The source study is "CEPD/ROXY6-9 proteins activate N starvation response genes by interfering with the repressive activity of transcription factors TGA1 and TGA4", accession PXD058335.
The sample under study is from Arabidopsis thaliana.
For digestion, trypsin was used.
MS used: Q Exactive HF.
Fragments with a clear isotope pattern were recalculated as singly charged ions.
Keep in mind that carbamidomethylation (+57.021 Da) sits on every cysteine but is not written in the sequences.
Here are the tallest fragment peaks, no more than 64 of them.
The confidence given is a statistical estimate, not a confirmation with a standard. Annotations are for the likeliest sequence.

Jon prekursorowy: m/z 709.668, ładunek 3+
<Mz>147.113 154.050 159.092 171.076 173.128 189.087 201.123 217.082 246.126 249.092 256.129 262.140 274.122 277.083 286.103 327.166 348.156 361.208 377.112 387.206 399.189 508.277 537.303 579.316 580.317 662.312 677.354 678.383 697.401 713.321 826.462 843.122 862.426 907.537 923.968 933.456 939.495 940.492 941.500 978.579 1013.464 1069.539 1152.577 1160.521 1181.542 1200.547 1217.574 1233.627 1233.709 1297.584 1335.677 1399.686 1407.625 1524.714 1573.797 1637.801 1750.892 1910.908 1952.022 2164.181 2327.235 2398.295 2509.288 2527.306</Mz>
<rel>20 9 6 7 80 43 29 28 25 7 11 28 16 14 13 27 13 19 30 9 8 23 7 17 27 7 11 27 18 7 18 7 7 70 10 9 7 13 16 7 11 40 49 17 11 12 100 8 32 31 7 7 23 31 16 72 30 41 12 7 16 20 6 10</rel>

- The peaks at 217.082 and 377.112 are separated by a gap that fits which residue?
  Observed 160.030, residue mass 160.031, matched to cysteine (C) with carbamidomethylation.

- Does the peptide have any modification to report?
  Yes. On the peptide: oxidation on M13.

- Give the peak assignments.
    147.11 y1 +K
  1013.46 y8
  1160.52 y9 +F
  1297.58 y10 +H
  713.32 y11²⁺ +Q
  1524.71 y12 +V
  1637.80 y13 +L
  1750.89 y14 +I
  1910.91 y15 +C
  217.08 b2 +SE
  377.11 b3 +C
  1407.63 y11-H2O
  1573.80 y13-CH4SO
  189.09 a2
  387.21 int CIL

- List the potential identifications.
  * SECILVQHFEESM[Oxidation]NFIK (confident, 99%)

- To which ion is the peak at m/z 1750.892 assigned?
  m/z 1750.892 is due to y14, that is, the last 14 residues (ILVQHFEESMNFIK), charge 1+.